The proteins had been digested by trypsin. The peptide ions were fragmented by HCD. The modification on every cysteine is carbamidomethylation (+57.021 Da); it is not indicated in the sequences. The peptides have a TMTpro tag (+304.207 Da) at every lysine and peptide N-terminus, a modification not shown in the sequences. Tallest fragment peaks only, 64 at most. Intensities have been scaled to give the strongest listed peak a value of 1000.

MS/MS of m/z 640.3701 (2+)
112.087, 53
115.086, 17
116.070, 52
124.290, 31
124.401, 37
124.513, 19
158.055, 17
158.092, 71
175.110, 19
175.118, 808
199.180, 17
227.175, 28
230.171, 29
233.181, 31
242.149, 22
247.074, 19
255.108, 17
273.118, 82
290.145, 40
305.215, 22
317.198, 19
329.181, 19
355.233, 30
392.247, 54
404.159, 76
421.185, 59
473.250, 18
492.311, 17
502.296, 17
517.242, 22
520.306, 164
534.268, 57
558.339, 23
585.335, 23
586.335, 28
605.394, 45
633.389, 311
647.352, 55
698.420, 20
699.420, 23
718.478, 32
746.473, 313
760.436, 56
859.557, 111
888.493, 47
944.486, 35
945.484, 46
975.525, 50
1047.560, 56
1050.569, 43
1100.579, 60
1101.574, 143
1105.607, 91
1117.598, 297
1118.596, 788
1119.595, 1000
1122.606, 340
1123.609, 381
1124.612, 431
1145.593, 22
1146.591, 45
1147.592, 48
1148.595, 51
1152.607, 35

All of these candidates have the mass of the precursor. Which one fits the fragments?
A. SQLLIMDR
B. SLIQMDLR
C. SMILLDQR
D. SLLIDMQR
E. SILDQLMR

Option A. Matched b and y ions by option: 13 for A, 6 for B, 4 for C, 4 for D and 4 for E.

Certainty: 99%
Peak annotations: Imm-R-17 (112.09) | y1-17 (158.09) | y1 (175.12) | y2-17 (273.12) | y2 (290.15) | tag ion (305.22) | int. QLL (355.23) | b1 (392.25) | y3-17 (404.16) | y3 (421.19) | a2 (492.31) | b2-18 (502.30) | y4-17 (517.24) | b2 (520.31) | y4 (534.27) | a3 (605.39) | b3 (633.39) | y5 (647.35) | a4 (718.48) | b4 (746.47) | y6 (760.44) | b5 (859.56) | y7 (888.49) | b7 (1105.61)